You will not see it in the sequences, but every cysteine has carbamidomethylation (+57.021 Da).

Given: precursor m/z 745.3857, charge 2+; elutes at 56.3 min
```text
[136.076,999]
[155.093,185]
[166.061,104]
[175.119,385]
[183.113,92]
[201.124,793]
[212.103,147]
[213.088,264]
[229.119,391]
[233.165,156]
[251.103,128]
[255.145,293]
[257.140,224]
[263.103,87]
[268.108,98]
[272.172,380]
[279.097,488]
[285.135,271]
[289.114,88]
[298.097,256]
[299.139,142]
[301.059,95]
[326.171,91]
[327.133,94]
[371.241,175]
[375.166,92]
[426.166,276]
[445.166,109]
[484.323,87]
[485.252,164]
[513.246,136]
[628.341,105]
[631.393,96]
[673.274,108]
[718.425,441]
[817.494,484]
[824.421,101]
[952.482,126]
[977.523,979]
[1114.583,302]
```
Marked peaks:
| m/z | ion |
|---|---|
| 175.119 | y1 +R |
| 272.172 | y2 +P |
| 371.241 | y3 +V |
| 484.323 | y4 +I |
| 631.393 | y5 +F |
| 718.425 | y6 +S |
| 817.494 | y7 +V |
| 977.523 | y8 +C |
| 1114.583 | y9 +H |
| 229.119 | b2 +DL |
| 513.246 | b4 +FH |
| 673.274 | b5 +C |
| 255.145 | y2-17 |
| 201.124 | a2 |
| 485.252 | a4 |
| 257.140 | internal FH-28 |
| 285.135 | internal FH |
| 298.097 | internal HC |
| 445.166 | internal FHC |
Peptide matches: {"DLFHCVSFIVPR": "99%"}
Mods: only the fixed ones
Chemical formula: C69H104N18O17S
Theoretical neutral mass: 1488.7548 Da
Error: +1.4 ppm
Cleavages seen: 10 of 11
Protein match: Alpha-2-macroglobulin (A2M, F6RI47)
Protein positions: 82-93

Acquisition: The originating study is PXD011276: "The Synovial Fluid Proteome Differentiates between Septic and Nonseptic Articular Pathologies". Sample origin: Equus caballus. The study profiles the equine synovial fluid proteome to find protein markers that separate septic from non-septic joint disease, and osteoarthritis from osteochondrosis. Synovial fluid from clinically diagnosed horses and from healthy abattoir joints was compared by label-free quantitative proteomics. The runs here cover the healthy, osteoarthritis and osteochondrosis groups. Recorded for this sample: material: synovial fluid; health: osteoarthritis; extract: ProteoMiner low-abundance protein enrichment, on-bead tryptic digest. Cleavage enzyme: trypsin. The mass spectrometer was Q Exactive.